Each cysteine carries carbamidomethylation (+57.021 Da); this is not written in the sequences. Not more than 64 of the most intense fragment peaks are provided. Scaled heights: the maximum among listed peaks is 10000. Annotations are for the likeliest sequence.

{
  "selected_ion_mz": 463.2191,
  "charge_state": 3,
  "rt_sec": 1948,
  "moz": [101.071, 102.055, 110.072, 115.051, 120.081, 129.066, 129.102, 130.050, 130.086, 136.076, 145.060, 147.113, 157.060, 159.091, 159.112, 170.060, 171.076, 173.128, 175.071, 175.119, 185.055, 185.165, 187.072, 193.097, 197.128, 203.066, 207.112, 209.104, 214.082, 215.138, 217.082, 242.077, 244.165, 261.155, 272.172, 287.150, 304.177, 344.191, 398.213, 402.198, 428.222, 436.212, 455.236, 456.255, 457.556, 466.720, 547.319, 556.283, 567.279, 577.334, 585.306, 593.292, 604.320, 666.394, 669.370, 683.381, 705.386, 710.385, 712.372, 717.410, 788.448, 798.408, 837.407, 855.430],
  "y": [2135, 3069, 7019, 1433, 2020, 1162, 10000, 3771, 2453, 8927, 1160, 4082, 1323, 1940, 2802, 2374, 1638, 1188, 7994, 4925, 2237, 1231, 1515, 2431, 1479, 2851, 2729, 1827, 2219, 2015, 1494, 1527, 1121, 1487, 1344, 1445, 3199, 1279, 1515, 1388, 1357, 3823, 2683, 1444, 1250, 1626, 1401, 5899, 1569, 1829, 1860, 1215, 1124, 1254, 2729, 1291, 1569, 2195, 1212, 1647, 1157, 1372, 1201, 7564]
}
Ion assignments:
129.102,y1-H2O
175.071,a2
855.430,y8
110.072,imm(H)
556.283,y5
147.113,y1
102.055,imm(E)
203.066,b2
669.370,y6
455.236,y4
130.086,y1-NH3
185.055,b2-H2O
242.077,b3-H2O
398.213,y3
261.155,y2
798.408,y7
428.222,y8++
593.292,y12++
Candidates, best first:
  DSGSSVGEITGHNK (confident, 99%)
Calculated monoisotopic mass: 1386.6375 Da | Mass error: -1.5 ppm | Bond coverage: 9 of 13 | Protein: WD repeat-containing protein 1 (WDR1, O75083) | Position in protein: 134-147

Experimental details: Taxon: Homo sapiens. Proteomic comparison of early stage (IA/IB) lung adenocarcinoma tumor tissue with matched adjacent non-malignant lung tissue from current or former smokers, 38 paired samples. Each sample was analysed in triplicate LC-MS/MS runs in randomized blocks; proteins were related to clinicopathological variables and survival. The sample: material: lung tissue; clinical group: adjacent non-malignant lung tissue; method: nanoLC-MS/MS, Q Exactive Plus, data-dependent, label-free. Fragmentation technique: HCD.